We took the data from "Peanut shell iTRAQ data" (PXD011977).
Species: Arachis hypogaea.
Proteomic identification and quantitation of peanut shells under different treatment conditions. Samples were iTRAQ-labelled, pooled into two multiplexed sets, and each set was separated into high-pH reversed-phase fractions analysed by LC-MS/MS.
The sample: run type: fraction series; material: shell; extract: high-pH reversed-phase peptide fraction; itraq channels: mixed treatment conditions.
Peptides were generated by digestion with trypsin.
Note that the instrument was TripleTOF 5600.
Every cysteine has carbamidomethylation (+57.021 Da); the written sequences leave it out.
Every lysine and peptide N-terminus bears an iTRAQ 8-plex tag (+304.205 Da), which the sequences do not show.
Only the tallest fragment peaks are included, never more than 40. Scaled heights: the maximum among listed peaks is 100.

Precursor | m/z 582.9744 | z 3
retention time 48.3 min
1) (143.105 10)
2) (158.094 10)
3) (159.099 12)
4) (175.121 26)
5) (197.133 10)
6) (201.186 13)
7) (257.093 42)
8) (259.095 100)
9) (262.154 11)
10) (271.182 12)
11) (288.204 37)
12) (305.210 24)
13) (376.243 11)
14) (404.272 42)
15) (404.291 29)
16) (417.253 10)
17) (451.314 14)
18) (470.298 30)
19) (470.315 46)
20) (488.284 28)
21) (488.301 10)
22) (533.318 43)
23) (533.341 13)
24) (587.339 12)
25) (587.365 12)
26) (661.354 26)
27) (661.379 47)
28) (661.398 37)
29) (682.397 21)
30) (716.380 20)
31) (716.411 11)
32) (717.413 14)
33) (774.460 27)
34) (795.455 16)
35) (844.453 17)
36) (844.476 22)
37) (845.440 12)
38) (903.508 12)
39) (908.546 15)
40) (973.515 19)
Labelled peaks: 158.094 y1-NH3, 175.121 y1, 288.204 y2, 305.210 tag ion, 417.253 y3, 488.284 y4, 533.318 b2, 661.379 b3, 716.380 y6, 774.460 b4, 844.453 y7, 903.508 b5
Match: VEQLEQEVAELR
Reliability: very strong
Molecular formula: C68[13C]7H127N20[15N]O26
Mass error: -25.9 ppm
Share of listed intensity explained: 33%
Bonds covered: 9 of 11
Neutral mass: 1745.901 Da
Residues whose order the peaks leave open: V1-E2, E7-V8